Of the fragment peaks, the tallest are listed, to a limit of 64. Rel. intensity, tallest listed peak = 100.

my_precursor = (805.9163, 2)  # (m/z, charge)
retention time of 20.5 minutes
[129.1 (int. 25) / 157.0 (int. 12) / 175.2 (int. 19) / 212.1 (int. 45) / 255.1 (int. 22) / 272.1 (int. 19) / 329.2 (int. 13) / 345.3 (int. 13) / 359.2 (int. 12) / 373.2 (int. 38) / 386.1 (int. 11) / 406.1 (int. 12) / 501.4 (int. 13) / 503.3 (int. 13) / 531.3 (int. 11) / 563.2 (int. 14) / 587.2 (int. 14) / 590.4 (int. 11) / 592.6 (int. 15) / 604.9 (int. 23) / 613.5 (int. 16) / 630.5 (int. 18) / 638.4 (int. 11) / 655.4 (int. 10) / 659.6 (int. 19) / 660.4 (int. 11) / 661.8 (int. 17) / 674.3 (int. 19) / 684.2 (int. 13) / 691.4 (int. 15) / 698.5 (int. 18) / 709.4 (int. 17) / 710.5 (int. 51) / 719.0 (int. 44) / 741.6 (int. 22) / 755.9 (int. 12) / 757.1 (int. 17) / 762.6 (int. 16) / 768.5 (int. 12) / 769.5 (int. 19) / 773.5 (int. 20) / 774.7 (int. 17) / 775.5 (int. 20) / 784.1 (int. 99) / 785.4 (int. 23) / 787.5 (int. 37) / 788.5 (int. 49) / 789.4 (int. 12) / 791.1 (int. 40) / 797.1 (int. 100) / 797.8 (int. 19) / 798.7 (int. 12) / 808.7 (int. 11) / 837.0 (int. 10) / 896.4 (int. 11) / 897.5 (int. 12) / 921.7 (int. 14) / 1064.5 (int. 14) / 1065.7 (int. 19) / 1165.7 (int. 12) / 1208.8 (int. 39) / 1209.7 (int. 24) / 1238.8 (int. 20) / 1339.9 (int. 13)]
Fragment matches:
373.2,y3 +TPR
630.5,y5 +QE
613.5,y10++
762.6,y13++ +SPN
386.1,b4
1238.8,b11
157.0,b2-H2O
175.2,y1 or b2
255.1,y2-NH3 or b3-NH3
272.1,b3 or y2
719.0,y12++ or b13++
797.1,precursor-H2O++
Best hit: SSPNPTQLRQETPR
Estimated confidence: very strong
Precursor error: +0.5 ppm
Explained intensity: 24%
Cleavages seen: 4 of 13
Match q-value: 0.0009
Organism: Toxoplasma gondii

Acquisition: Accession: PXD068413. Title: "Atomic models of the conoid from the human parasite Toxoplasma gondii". Species: Toxoplasma gondii. The digestion used trypsin. Run on Orbitrap Eclipse. Low-resolution MS/MS; allow 0.5 m/z on fragment masses.